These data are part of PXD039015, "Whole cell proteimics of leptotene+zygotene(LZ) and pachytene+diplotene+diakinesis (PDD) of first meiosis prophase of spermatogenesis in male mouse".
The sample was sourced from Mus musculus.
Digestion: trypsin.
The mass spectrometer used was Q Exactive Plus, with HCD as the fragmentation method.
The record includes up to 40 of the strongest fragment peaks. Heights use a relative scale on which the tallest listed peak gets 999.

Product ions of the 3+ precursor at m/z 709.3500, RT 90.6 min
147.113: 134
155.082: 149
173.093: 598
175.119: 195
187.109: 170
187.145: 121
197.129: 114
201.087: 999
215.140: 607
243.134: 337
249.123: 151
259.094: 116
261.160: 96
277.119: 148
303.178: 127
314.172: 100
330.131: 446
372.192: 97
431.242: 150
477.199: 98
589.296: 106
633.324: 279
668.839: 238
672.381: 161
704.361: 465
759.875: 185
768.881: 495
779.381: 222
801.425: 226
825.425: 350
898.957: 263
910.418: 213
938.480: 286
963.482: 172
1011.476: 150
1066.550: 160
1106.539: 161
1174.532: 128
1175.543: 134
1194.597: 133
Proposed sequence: AEEFLEAAAQQHEQLQQR
How sure: almost certain, 99%
Mods: none
Mass error: +4.4 ppm
Share of listed intensity explained: 81%
Cleavages seen: 15 of 17
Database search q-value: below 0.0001
From protein: Synaptonemal complex central element protein 1 (Syce1, Q9D495)
Position in protein: 252-269
Protein's organism: Mus musculus
Order taken from the database: A1-E2, Q14-L15
Labelled peaks: 173.093 (a2), 175.119 (y1), 201.087 (b2), 215.140 (int LE-CO), 243.134 (int LE), 249.123 (int EF-CO), 259.094 (int EE), 261.160 (int FL), 277.119 (int EF), 303.178 (y2), 314.172 (int LEA), 330.131 (b3), 431.242 (y3), 477.199 (b4), 589.296 (y9-NH3²⁺), 633.324 (y10²⁺), 668.839 (y11²⁺), 672.381 (y5), 704.361 (y12²⁺), 759.875 (y13-H2O²⁺), 768.881 (y13²⁺), 801.425 (y6), 825.425 (y14²⁺), 898.957 (y15²⁺), 938.480 (y7), 963.482 (y16²⁺), 1066.550 (y8), 1194.597 (y9)